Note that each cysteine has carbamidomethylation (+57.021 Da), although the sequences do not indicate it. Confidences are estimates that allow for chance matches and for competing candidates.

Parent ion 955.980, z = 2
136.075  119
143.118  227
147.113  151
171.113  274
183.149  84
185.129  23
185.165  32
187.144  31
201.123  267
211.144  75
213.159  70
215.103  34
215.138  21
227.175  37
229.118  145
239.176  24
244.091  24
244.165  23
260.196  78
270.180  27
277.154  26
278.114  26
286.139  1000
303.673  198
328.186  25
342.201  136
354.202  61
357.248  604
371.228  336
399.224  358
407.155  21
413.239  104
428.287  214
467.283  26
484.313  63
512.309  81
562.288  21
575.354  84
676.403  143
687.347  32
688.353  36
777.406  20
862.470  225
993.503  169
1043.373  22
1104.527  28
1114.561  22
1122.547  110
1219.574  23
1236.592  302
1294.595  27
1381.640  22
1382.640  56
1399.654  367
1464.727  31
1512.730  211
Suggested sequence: AVDILYNEMGETFAPLK
Conf.: 99%
Alternative assignments: n/a
Mods: none | Theoretical neutral mass: 1909.9496 Da | Matched intensity: 87% | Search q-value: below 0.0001 | From protein: Class I SAM-dependent RNA methyltransferase (IGS65_005550, A0AAX1K0U0) | Position in protein: 319-335 | Measured neutral mass: 1909.945 Da | Residues the ladder does not order: A1-V2, G10-E11
Matched peaks:
- 286.139: b3
- 357.248: y3
- 1399.654: y12
- 399.224: b4
- 371.228: a4
- 1236.592: y11
- 171.113: b2
- 201.123: internal DI-CO
- 143.118: a2
- 862.470: y8
- 428.287: y4
- 1512.730: y13
- 993.503: y9
- 147.113: y1
- 229.118: internal DI
- 676.403: y6
- 342.201: internal DIL
- 136.075: immonium Y
- 1122.547: y10
- 575.354: y5
- 183.149: internal PL-CO
- 512.309: b5
- 260.196: y2
- 211.144: internal PL
- 484.313: a5
- 1382.640: y12-NH3
- 227.175: internal IL
- 215.103: internal VD
- 278.114: internal YN
- 277.154: internal LY
- 328.186: internal VDI
- 244.091: internal NE
- 1219.574: y11-NH3
- 1381.640: y12-H2O
- 407.155: internal YNE

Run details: The sample under study is from Streptococcus mutans serotype C. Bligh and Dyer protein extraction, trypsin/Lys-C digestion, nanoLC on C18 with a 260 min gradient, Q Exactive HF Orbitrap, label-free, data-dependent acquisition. The sample: material: cytoplasmic membrane; medium: Terleckyj defined medium; genotype: wild type. Enzymatic digestion was performed using trypsin. Note that the instrument was Q Exactive HF.